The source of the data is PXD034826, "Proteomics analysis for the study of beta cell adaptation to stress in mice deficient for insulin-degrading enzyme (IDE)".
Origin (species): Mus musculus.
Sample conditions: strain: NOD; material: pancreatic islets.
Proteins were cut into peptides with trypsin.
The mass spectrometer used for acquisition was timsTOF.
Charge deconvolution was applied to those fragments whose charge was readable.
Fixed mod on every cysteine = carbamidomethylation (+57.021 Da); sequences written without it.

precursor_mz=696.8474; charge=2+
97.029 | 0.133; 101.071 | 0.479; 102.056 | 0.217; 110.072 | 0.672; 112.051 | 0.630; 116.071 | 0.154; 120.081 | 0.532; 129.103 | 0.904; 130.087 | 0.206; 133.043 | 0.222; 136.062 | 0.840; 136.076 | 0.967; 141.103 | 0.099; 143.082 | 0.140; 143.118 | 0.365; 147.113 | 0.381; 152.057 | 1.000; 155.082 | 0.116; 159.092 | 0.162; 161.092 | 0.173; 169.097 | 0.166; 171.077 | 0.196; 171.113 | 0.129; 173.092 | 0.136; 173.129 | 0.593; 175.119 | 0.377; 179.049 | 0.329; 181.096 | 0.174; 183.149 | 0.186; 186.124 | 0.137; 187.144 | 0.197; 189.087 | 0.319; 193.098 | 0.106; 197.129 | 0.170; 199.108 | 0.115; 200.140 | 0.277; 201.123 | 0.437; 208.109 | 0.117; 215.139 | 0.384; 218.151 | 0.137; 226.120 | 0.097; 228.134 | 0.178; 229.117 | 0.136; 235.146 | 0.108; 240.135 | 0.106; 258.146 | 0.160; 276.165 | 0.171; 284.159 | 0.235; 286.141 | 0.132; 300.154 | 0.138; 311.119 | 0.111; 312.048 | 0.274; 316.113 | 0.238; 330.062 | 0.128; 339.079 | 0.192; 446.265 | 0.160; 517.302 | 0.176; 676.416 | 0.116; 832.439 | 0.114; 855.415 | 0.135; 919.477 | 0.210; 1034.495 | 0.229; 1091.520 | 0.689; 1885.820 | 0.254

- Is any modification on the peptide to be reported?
  No modification to report.

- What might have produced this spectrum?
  {"STLGDSDTVAGLEK": "99%"}

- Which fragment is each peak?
  147.11: y1+
446.27: y4+
517.30: y5+
832.44: y8+
919.48: y9+
1034.50: y10+
1091.52: y11+
189.09: b2+
129.10: y1-H2O+
130.09: y1-NH3+
258.15: y2-H2O+
171.08: b2-H2O+
284.16: b3-H2O+
161.09: a2+
102.06: Imm-E

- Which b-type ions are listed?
  b2.

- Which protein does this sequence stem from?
  Myomegalin (Pde4dip, Q80YT7), residues 742 to 755.

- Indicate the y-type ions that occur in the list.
  y1, y4, y5, y8, y9, y10 and y11.

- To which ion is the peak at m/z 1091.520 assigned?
  The m/z 1091.520 peak is y11+, meaning the last 11 residues (GDSDTVAGLEK), charge 1+.